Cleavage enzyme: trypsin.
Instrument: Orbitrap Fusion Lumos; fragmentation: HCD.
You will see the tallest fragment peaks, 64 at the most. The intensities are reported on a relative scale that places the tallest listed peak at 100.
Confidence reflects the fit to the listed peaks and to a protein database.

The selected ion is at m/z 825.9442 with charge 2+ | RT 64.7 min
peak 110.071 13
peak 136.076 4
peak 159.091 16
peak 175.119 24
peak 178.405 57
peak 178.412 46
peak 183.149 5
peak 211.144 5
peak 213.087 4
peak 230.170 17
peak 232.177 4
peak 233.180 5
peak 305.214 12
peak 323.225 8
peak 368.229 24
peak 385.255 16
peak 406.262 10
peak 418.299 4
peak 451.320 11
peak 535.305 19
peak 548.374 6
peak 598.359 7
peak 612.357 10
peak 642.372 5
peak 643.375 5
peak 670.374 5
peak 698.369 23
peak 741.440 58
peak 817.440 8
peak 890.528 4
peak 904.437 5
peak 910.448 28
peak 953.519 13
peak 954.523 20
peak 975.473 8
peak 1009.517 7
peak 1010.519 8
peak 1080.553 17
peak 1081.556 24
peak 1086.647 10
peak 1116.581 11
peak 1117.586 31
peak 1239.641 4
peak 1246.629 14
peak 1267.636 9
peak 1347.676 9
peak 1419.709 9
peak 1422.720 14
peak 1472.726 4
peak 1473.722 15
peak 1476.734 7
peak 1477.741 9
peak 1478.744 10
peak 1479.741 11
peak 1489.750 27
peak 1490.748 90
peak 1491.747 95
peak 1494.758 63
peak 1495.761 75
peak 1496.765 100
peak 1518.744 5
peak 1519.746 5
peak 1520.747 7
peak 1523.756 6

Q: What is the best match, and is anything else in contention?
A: [+304.2071]-TEYPDVAWPLR - 0.99

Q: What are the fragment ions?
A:
136.076 imm(Y)
159.091 imm(W)
175.119 y1
305.214 intact tag
368.229 y3-NH3
385.255 y3
406.262 b1
535.305 b2
642.372 y5
670.374 a3
698.369 b3
741.440 y6
910.448 b5
953.519 y8
1009.517 b6
1010.519 b6 iso1
1080.553 b7
1116.581 y9

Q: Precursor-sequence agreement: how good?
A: A theoretical m/z of 825.9442 puts the error at 0.0 ppm.

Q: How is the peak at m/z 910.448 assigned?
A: m/z 910.448, ion b5, the first 5 residues (TEYPD), charge 1+.